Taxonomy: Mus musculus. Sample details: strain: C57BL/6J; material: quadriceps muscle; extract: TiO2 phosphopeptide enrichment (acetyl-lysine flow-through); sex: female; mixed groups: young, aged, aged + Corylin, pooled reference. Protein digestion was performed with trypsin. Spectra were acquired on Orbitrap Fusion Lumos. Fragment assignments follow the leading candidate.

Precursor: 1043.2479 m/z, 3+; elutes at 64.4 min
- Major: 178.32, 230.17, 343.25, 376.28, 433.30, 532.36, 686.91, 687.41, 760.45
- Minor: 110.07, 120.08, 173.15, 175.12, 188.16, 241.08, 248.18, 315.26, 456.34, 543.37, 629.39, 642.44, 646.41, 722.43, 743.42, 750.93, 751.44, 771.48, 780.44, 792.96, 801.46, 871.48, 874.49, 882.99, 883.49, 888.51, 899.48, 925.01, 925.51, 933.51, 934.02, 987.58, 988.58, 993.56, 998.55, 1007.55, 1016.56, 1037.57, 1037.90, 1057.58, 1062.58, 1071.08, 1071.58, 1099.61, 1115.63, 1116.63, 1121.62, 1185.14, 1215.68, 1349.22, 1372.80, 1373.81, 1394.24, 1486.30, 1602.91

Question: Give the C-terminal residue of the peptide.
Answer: Lysine [K].

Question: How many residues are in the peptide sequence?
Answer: 22 residues.

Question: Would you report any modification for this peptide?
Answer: Yes, the following: a TMT 6/10/11-plex tag on the N-terminus, a TMT 6/10/11-plex tag on K6 and a TMT 6/10/11-plex tag on K22.

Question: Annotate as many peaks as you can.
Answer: {"intact tag": 230.17, "y2": 433.30, "b8++ isotope": 687.41, "b8++": 686.91, "y1": 376.28, "b1": 343.25, "y5": 760.45, "y3": 532.36, "b15++ isotope": 1071.58, "a1": 315.26, "y6": 888.51, "b13++ isotope": 934.02, "parent-NH3+++ isotope": 1037.90, "y4": 646.41, "b2": 456.34, "b12++ isotope": 883.49, "b11++": 801.46, "b3": 543.37, "b12++": 882.99, "b15++": 1071.08, "b13++": 933.51, "y7": 987.58, "y6-NH3": 871.48, "b7++": 629.39, "b5": 771.48, "y8 isotope": 1116.63, "Imm-F": 120.08, "b10++": 750.93, "b8 isotope": 1373.81, "y8": 1115.63, "b4": 642.44, "b9++": 722.43, "b8": 1372.80, "parent-NH3+++": 1037.57, "y5-NH3": 743.42}

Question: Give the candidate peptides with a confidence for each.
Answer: (+229.16)-ILSVEK(+229.16)EDAGTYTFQVQNNVGK(+229.16) - very strong, 99%

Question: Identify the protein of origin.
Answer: Titin (Ttn, A2ASS6), residues 6651 to 6672.

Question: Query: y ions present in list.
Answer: y1, y2, y3, y4, y5, y6, y7 and y8.